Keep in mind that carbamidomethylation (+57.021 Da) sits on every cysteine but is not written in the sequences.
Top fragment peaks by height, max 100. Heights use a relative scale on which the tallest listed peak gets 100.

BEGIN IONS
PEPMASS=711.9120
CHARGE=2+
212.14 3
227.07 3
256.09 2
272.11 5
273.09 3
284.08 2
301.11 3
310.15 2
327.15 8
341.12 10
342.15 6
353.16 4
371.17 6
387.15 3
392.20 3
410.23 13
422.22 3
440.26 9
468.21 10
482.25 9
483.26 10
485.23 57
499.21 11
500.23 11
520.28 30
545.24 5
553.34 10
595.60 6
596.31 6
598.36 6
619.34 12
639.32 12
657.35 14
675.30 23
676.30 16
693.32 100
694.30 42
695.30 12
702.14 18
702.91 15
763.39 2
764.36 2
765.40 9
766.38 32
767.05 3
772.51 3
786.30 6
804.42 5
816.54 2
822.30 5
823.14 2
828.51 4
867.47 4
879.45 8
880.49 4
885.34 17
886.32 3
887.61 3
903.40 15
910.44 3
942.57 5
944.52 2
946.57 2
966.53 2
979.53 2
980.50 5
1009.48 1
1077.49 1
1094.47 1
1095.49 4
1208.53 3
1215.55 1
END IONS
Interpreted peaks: 766.38 y7, 520.28 y5, 903.40 b8, 657.35 b6, 639.32 b6-18, 619.34 y6, 440.26 y8^2, 879.45 y8, 804.42 b7, 980.50 y9, 1095.49 y10, 880.49 y8+i, 1215.55 b11
Putative peptide: LTLDTIFVPNTGK(+4.03) - 0.99
Mods: a SILAC label on K13
Calculated mass: 1421.8068 Da
Matched intensity: 22%
Bond coverage: 7 of 12
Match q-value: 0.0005
From protein: Non-selective voltage-gated ion channel VDAC3 (VDAC3, Q9Y277)
Species: Homo sapiens
Order not fixed by the main ion series: L1-L3, P9-T11, G12-K13

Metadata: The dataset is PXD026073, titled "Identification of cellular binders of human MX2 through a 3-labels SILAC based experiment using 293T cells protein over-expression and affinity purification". The sample under study is from Homo sapiens. The sample: strain: 293T; material: cell lysate; extract: streptavidin affinity purification. Proteolytic enzyme: trypsin. Mass spectrometer: LTQ Orbitrap Velos. Fragment m/z values are accurate only to about 0.5.